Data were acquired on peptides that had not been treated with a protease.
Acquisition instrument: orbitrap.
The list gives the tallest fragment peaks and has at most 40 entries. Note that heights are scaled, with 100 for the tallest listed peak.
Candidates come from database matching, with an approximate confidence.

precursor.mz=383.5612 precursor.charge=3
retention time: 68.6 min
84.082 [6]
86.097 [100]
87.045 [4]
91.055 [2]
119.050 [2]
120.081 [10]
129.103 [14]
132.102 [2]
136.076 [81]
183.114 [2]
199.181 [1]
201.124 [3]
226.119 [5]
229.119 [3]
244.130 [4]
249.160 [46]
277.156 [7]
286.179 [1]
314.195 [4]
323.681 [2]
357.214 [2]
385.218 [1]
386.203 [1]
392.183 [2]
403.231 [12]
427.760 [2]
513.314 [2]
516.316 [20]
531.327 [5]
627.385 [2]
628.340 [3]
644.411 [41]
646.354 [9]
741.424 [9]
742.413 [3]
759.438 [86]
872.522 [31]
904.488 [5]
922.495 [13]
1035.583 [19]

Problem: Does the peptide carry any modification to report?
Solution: No, there is none to report.

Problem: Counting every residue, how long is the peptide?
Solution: 9 residues long.

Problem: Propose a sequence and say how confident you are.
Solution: IYLDKIRDL 99%

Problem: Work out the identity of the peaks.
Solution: 86.097 -> imm L/I, 759.438 -> y6, 136.076 -> imm Y, 249.160 -> a2, 644.411 -> y5, 872.522 -> y7, 516.316 -> y4, 1035.583 -> y8, 403.231 -> y3, 741.424 -> y6-H2O, 277.156 -> b2, 84.082 -> imm K-NH3, 244.130 -> int. DK, 314.195 -> y5-NH3 2+, 742.413 -> y6-NH3, 229.119 -> y2-H2O, 392.183 -> int. YLD, 513.314 -> int. DKIR, 427.760 -> y7-H2O 2+, 357.214 -> int. LDK, 627.385 -> y5-NH3, 132.102 -> y1, 385.218 -> y3-H2O, 386.203 -> y3-NH3

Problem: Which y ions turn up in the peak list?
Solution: y1, y3, y4, y5, y6, y7 and y8.

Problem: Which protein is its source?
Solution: Kinesin-1 heavy chain (KIF5B, P33176), residues 137 to 145 (not unique: other genes encoding it, 2).